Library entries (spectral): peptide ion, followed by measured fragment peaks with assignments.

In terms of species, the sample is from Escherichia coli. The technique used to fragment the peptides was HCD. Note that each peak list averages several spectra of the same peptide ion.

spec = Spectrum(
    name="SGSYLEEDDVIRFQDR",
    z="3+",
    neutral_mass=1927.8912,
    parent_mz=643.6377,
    mz=[136.076, 143.118, 145.061, 147.113, 155.082, 171.113, 175.119, 183.149, 185.165, 197.129, 201.124, 205.098, 211.145, 213.160, 214.083, 215.139, 223.108, 228.135, 229.156, 232.093, 243.134, 246.182, 249.160, 251.102, 274.119, 284.124, 285.156, 299.208, 314.172, 327.204, 349.151, 367.158, 370.247, 377.146, 381.215, 383.230, 384.227, 397.209, 398.241, 402.177, 452.290, 467.268, 469.315, 473.309, 480.288, 496.279, 497.309, 524.781, 546.297, 565.274, 573.313, 582.294, 637.810, 646.816, 702.332, 704.348, 711.337, 767.879, 817.432, 849.411, 892.926, 1075.579, 1247.555, 1360.646],
    ab=[492, 112, 157, 55, 56, 90, 300, 60, 109, 48, 45, 62, 57, 64, 97, 117, 207, 124, 238, 165, 68, 74, 88, 66, 48, 138, 294, 79, 86, 50, 124, 64, 114, 93, 46, 466, 107, 138, 287, 52, 63, 232, 64, 58, 45, 80, 100, 236, 84, 56, 50, 147, 47, 316, 194, 52, 943, 999, 53, 330, 138, 137, 50, 53],
    assignment=["immonium Y", "", "b2", "", "", "", "y1", "", "VI-CO internal", "", "", "", "", "VI internal", "b3-H2O", "LE-CO internal", "SY-CO internal", "", "", "b3", "LE internal", "", "", "SY internal", "", "", "", "", "", "", "", "", "", "b4-H2O", "", "", "", "", "", "", "", "y7^2", "", "", "", "", "", "y8^2", "", "y4", "", "y9^2", "y10-H2O^2", "y10^2", "y11-H2O^2", "y5-NH3", "y11^2", "y12^2", "y6-NH3", "y13^2", "y14^2", "", "", ""]
)
Posterior probability: 0.99

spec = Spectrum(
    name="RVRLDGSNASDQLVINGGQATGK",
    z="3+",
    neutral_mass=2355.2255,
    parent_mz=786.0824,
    mz=[129.102, 130.087, 136.076, 147.113, 168.897, 175.119, 178.053, 186.125, 187.143, 204.134, 210.025, 262.152, 295.144, 303.420, 303.461, 305.184, 309.158, 320.698, 323.141, 376.217, 457.293, 577.794, 586.294, 617.313, 618.321, 620.298, 640.388, 650.325, 692.863, 698.355, 699.903, 706.866, 708.360, 720.350, 732.364, 742.391, 756.404, 758.392, 768.421, 774.401, 774.750, 777.363, 780.075, 780.410, 812.942, 845.447, 926.960, 927.478, 944.510, 991.011, 1013.039, 1026.533, 1027.031, 1056.060, 1063.053, 1077.044, 1087.579, 1105.559, 1115.058, 1149.552, 1168.614, 1185.676, 1186.664, 1716.846],
    ab=[225, 94, 106, 109, 68, 133, 82, 101, 87, 255, 151, 159, 82, 390, 144, 268, 80, 567, 138, 134, 73, 80, 999, 116, 150, 85, 86, 209, 124, 73, 66, 222, 95, 98, 242, 78, 572, 92, 317, 78, 101, 113, 230, 661, 279, 302, 98, 101, 152, 302, 101, 147, 255, 86, 73, 143, 160, 191, 77, 73, 87, 173, 111, 79],
    assignment=["y1-H2O", "y1-NH3", "", "y1", "", "", "", "y2-H2O", "", "y2", "", "", "", "", "", "y3", "", "b5^2", "", "y4", "", "", "b11^2", "", "y7", "", "b5", "b12^2", "", "b13-NH3^2", "", "b13^2", "", "", "y8", "", "b14^2", "", "", "", "", "", "parent-H2O^3", "parent-NH3^3", "b15^2", "y9", "", "y10-NH3", "y10", "b19^2", "", "b20^2", "b20^2 M+1", "", "", "b21^2", "", "b22^2", "", "", "", "", "", "y18"]
)
Posterior probability: 0.99

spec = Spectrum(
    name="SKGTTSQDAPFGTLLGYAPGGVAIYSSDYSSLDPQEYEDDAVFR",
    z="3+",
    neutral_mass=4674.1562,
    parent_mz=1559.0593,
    mz=[322.188, 354.211, 421.255, 492.292, 495.291, 607.327, 630.359, 658.364, 722.346, 805.365, 851.395, 876.405, 947.440, 948.460, 1014.452, 1120.519, 1143.492, 1148.086, 1272.645, 1278.593, 1368.606, 1391.679, 1392.660, 1429.175, 1432.117, 1440.640, 1441.639, 1459.710, 1476.165, 1483.635, 1488.709, 1495.708, 1504.760, 1506.756, 1513.682, 1531.735, 1540.727, 1541.735, 1550.736, 1560.739, 1561.768, 1576.768, 1596.710, 1683.759, 1685.798, 1689.368, 1706.809, 1724.871, 1726.829, 1770.807, 1772.756, 1777.857, 1795.888, 1798.852, 1933.843, 1986.988, 2048.868, 2049.836, 2135.896, 2136.865, 2222.902, 2385.963, 2388.917, 2881.236],
    ab=[81, 48, 46, 117, 77, 98, 44, 47, 75, 100, 105, 177, 68, 47, 166, 63, 66, 43, 60, 54, 999, 79, 59, 44, 45, 168, 191, 62, 45, 238, 41, 46, 193, 58, 132, 42, 74, 79, 56, 226, 44, 47, 74, 95, 43, 42, 44, 175, 72, 125, 44, 70, 365, 49, 82, 44, 49, 41, 54, 48, 75, 105, 42, 44],
    assignment=["y2", "", "y3", "y4", "PGGVAI internal", "y5", "", "", "y6", "b8", "y7", "b9", "", "", "y8", "b11", "y9", "", "", "b13", "y11", "b14", "b14 M+1", "", "y26-NH3^2", "y26^2", "", "", "y27^2", "y12", "", "", "b15", "", "", "b31-NH3^2", "", "", "", "", "b16", "", "y13", "y14", "", "", "", "b17", "", "", "", "b18-H2O", "b18", "", "y16", "", "y17", "", "y18", "y18 M+1", "", "", "", ""]
)
Posterior probability: 0.99